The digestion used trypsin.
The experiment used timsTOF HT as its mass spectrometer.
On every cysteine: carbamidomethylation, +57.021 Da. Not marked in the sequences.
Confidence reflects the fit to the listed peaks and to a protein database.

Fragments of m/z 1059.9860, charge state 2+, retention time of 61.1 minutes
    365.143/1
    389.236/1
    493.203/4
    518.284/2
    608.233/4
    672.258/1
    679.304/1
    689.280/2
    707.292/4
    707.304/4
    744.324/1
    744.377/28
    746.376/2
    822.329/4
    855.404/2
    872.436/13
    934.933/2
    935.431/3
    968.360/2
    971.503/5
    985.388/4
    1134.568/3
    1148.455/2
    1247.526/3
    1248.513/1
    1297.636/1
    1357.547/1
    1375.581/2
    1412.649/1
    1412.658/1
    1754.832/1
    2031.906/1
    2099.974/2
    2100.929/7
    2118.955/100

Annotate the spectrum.
365.143 = b(3), 389.236 = y(3), 493.203 = b(4), 518.284 = y(4), 608.233 = b(5), 679.304 = a(6), 689.280 = b(6)-18, 707.304 = b(6), 744.377 = y(6), 822.329 = b(7), 855.404 = y(7)-17, 872.436 = y(7), 934.933 = y(15)(2+), 935.431 = y(15)(2+)+i, 968.360 = b(8)-17, 971.503 = y(8), 985.388 = b(8), 1134.568 = y(9), 1148.455 = b(9), 1247.526 = b(10), 1297.636 = y(10), 1375.581 = b(11), 1412.658 = y(11), 1754.832 = y(14), 2031.906 = y(16), 2118.955 = parent

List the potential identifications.
SYNQDVDYYVQPEEIEK
How sure: 0.99
Other possibilities: none in contention

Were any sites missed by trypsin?
No missed cleavages.